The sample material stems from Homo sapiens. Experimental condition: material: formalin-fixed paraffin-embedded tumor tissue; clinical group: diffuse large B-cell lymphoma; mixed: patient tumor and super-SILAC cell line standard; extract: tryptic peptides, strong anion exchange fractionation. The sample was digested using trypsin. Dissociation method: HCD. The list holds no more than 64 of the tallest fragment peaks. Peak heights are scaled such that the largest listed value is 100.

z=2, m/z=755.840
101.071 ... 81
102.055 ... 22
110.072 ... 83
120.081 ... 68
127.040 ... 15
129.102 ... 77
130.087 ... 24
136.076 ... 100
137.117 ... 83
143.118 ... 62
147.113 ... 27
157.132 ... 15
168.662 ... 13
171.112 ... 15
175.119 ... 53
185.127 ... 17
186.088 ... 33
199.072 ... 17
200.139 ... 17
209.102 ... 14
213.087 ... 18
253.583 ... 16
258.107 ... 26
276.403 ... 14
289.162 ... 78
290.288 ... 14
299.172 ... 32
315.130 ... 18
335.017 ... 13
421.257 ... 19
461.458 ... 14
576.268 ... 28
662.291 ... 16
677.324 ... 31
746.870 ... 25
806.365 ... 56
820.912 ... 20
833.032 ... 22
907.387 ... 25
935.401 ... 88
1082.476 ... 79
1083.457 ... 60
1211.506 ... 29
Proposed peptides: {"LGQEFEETTADNR picked at isotope +1": "very likely", "LGQ(+0.98)EFEETTADNR": "long shot"}
The 1 Da shift has two readings: isotope or deamidation.
Elemental formula: C62H96N18O26; Calculated mass: 1508.6743 Da; Explained intensity: 47%; From protein: Myelin P2 protein (PMP2, P02689); Residues: 67-79; Species: Homo sapiens; Residues whose order the peaks leave open: L1-G2, T9-D11
Fragment ions (top candidate): 101.071 is Q immonium | 102.055 is E immonium | 120.081 is F immonium | 143.118 is a2 | 171.112 is b2 | 175.119 is y1 | 289.162 is y2 | 299.172 is b3 | 315.130 is int GQE | 576.268 is y5 | 677.324 is y6 | 806.365 is y7 | 935.401 is y8 | 1082.476 is y9 | 1211.506 is y10